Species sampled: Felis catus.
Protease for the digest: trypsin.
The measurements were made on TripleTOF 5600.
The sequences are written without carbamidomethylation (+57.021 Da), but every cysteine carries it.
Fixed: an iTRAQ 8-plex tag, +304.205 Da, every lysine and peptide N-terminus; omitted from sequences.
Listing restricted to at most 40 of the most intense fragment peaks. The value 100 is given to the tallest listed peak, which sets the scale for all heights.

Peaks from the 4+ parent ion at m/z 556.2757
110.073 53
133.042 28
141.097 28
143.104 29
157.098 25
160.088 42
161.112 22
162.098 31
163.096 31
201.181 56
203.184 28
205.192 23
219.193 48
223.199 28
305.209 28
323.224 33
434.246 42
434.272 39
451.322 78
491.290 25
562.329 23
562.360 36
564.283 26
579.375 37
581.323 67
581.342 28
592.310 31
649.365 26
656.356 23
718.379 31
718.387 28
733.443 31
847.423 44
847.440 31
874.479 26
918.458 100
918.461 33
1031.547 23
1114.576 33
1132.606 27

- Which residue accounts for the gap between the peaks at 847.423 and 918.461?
  The gap equals 71.038 and corresponds to alanine (A), which has a residue mass of 71.037.

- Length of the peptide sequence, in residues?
  Residue count: 13.

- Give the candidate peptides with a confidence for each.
  EFHEAITCM[Oxidation]GM[Oxidation]QK
Confidence: 99%
Could also be: none in contention

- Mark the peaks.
  - y1, 451.322
- y2, 579.375
- b2, 581.323
- b3, 718.379
- b4, 847.423
- b5, 918.461
- b6, 1031.547
- b7, 1132.606
- b7-H2O, 1114.576
- imm(H), 110.073
- imm(C(cam)), 133.042

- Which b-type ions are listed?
  b2, b3, b4, b5, b6 and b7.

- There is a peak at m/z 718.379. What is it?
  m/z 718.379 = b3; the first 3 residues (EFH), charge 1+.